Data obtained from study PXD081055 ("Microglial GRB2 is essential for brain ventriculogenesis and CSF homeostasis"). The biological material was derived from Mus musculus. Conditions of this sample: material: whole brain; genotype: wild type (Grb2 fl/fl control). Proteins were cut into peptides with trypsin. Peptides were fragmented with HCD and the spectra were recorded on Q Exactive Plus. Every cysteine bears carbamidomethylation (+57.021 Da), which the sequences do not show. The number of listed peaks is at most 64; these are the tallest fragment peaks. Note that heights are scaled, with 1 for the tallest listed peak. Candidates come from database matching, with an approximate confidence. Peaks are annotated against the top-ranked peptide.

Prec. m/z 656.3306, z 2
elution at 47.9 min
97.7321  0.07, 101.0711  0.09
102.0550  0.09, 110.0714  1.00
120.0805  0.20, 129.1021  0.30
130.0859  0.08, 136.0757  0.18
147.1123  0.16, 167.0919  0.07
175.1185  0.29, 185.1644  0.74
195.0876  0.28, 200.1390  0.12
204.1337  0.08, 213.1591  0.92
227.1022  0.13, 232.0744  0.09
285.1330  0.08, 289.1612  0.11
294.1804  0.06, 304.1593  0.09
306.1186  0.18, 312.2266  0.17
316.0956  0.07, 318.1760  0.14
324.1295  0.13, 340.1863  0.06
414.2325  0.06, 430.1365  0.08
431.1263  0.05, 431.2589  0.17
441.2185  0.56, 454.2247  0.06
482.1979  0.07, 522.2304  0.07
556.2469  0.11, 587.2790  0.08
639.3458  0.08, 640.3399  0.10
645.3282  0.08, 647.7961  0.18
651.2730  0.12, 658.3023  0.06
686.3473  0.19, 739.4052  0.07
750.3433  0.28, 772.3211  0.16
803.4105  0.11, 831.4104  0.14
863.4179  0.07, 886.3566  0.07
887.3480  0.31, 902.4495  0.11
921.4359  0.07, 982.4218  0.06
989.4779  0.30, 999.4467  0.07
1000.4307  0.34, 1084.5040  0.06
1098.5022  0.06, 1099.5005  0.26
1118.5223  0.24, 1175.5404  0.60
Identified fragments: y1 +R at 175.1185; y2 +E at 304.1593; y3 +H at 441.2185; y4 +N[Deamidated] at 556.2469; y6 +DT at 772.3211; y7 +D at 887.3480; y8 +L at 1000.4307; y9 +V at 1099.5005; b2 +VL at 213.1591; b3 +V at 312.2266; y8-H2O at 982.4218; a2 at 185.1644; imm. E at 102.0550; imm. H at 110.0714
Suggested sequence: VLVLDDTN[Deamidated]HER [confident]
Modified residues: deamidation on N8
Formula: C55H90N16O21
Calculated monoisotopic mass: 1310.6466 Da
Backbone bonds with an ion: 8 of 10
From protein: 2',3'-cyclic-nucleotide 3'-phosphodiesterase (Cnp, P16330)